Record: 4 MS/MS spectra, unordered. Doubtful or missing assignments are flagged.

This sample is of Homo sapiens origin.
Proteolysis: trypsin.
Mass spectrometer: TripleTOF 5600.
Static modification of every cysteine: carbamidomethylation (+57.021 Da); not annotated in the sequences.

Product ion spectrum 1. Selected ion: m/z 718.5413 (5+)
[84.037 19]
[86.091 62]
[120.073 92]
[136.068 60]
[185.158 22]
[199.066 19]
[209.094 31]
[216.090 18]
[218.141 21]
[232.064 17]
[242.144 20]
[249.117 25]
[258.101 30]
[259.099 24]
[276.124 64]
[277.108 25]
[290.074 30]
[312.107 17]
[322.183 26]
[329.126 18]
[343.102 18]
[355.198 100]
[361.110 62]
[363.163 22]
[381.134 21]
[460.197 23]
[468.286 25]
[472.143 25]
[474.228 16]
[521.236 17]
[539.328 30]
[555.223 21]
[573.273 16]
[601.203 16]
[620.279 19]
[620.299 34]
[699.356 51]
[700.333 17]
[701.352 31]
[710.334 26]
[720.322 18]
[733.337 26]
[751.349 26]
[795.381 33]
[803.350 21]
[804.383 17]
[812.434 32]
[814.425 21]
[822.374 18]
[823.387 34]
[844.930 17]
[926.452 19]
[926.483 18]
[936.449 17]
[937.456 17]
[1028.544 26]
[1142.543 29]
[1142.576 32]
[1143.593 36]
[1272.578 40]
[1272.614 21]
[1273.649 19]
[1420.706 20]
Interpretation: no reliable match

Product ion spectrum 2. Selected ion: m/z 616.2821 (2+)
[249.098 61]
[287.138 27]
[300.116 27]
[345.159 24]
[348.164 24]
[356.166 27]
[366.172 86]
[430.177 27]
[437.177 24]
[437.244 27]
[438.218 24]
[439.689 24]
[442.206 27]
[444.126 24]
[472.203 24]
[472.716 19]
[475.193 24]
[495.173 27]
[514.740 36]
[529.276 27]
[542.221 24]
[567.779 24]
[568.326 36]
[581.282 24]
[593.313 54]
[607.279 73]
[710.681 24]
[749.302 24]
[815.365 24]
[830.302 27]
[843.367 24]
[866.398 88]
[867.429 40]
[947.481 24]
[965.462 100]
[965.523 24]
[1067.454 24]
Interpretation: EHVGTDQFGNK - 55%; else other - 45%
What each peak is:
mz,ion
593.313,y5
866.398,y8
965.462,y9
366.172,b3
249.098,b2-18
348.164,b3-18
1067.454,b10-18
607.279,precursor-18^2+

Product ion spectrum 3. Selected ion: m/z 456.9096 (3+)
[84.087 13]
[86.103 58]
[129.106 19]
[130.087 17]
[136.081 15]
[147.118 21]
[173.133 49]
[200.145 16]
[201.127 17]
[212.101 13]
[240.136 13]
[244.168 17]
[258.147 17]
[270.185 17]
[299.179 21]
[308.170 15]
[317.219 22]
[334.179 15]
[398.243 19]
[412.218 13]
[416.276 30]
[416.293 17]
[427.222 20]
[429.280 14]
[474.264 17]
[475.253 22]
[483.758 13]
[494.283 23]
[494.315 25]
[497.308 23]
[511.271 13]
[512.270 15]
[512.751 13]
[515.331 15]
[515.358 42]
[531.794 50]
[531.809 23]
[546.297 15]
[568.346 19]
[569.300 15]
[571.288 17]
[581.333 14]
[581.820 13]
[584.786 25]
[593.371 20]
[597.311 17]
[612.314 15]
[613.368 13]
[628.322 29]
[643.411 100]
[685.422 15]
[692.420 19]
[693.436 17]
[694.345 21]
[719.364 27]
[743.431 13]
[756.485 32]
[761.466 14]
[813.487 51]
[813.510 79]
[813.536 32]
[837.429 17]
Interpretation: none found

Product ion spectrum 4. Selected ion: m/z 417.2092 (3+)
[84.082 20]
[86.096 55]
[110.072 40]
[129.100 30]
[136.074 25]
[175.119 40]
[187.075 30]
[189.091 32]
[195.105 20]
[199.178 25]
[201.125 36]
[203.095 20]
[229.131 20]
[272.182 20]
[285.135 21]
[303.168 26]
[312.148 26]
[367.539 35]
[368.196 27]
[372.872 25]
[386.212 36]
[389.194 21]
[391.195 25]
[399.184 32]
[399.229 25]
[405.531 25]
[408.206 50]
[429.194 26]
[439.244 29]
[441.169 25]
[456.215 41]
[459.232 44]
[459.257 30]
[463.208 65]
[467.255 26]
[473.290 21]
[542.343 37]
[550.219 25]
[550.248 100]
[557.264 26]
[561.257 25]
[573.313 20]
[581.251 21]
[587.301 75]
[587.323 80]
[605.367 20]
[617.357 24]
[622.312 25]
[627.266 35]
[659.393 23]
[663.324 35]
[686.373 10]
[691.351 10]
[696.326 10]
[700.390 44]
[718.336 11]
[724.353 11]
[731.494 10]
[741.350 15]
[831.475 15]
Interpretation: KLTEDLSCQR - 75%; else other - 25%
What each peak is:
mz,ion
175.119,y1
463.208,y3
550.248,y4
663.324,y5
561.257,y9^2+
587.301,b5
700.390,b6
84.082,Imm-K-17
86.096,Imm-L/I